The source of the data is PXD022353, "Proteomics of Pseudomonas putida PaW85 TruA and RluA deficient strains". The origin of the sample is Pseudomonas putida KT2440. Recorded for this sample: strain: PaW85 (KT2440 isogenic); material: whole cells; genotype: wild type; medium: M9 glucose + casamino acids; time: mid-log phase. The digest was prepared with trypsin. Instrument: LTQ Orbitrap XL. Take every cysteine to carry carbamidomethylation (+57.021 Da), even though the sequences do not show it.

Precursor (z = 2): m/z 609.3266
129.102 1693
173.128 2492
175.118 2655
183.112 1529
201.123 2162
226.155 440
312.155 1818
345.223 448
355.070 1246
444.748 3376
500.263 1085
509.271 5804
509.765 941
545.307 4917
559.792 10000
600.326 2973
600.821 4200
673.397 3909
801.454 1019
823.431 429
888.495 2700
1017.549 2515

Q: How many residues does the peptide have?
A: 11 amino acid residues.

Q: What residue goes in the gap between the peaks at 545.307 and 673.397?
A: Subtraction gives 128.090, which matches the residue mass of lysine (K) (128.095).

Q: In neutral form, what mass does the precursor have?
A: 1216.639 Da [(m/z − 1.00728) × 2].

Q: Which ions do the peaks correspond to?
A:
175.118	y1
345.223	y3
545.307	y5
673.397	y6
801.454	y7
888.495	y8
444.748	y8(2+)
509.271	y9(2+)
559.792	y10(2+)
201.123	b2
500.263	y9-18(2+)
183.112	b2-18
312.155	b3-18
173.128	a2
600.326	precursor-18(2+)
600.821	precursor-17(2+)

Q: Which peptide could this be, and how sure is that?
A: VTESQKAEAVR
Est. probability: 99%

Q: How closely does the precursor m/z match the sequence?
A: From the calculated m/z, 609.3279, an error of -2.1 ppm follows.